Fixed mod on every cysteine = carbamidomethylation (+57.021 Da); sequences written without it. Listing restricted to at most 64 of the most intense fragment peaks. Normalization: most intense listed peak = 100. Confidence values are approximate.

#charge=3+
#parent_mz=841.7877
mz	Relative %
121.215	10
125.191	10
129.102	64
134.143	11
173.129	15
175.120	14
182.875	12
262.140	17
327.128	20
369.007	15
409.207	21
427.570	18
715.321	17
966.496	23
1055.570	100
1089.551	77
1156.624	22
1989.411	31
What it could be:
- KIVFYEADLLNKPQINDIFDK (0.60)
Ions assigned: y2 (262.140), y3 (409.207), y9 (1089.551), b8 (966.496), y1-H2O (129.102)

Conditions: Species in the dataset: Spodoptera frugiperda and Trichoplusia ni. Recorded for this sample: strain: High Five; material: cells; extract: tryptic peptides, high pH reversed-phase prefractionated; method: MaxQuant Andromeda peak list, HCD FTMS. Enzyme: trypsin. Multiply charged fragments may be listed at their singly charged m/z, since the data were charge-deconvoluted.